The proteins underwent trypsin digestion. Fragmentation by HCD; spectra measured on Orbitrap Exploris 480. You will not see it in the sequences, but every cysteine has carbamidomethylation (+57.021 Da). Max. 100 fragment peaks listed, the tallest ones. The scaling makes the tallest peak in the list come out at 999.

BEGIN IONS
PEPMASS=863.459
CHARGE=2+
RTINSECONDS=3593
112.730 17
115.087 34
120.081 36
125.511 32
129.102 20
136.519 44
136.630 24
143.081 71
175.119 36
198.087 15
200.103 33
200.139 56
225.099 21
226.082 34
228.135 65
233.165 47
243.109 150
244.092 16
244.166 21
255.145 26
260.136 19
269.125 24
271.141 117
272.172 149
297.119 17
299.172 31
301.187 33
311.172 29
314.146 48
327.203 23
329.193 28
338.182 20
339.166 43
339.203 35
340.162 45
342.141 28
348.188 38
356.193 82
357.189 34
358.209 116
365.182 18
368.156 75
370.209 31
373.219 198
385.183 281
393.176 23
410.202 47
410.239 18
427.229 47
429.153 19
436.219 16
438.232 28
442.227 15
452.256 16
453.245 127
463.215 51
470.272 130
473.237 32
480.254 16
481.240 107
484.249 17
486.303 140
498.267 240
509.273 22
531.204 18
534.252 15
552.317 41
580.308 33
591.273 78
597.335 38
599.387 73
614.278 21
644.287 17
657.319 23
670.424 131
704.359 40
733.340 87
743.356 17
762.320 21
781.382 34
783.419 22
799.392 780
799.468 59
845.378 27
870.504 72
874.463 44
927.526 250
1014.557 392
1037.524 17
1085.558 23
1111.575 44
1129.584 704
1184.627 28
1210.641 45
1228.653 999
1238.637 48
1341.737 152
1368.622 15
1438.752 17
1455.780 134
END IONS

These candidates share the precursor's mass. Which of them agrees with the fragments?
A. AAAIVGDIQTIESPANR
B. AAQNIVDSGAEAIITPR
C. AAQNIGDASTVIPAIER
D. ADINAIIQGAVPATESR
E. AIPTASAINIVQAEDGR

B fits best.

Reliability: confident
Fragment assignments: a2 = 115.087; b2 = 143.081; y1 = 175.119; internal AQ = 200.103; internal NI-CO = 200.139; internal NI = 228.135; internal QN = 243.109; y2-NH3 = 255.145; b3 = 271.141; y2 = 272.172; internal AQN = 314.146; internal NIV = 327.203; y3-NH3 = 356.193; a4 = 357.189; b4-NH3 = 368.156; y3 = 373.219; b4 = 385.183; internal AQNI = 427.229; internal NIVD = 442.227; a5 = 470.272; b5-H2O = 480.254; b5-NH3 = 481.240; y4 = 486.303; b5 = 498.267; b6-NH3 = 580.308; b6 = 597.335; y5 = 599.387; y6 = 670.424; b8-H2O = 781.382; y15-H2O++ = 783.419; b8 = 799.392; y7 = 799.468; y8 = 870.504; y9 = 927.526; y10 = 1014.557; y11-H2O = 1111.575; y11 = 1129.584; y12-H2O = 1210.641; y12 = 1228.653; y13 = 1341.737; y14-NH3 = 1438.752; y14 = 1455.780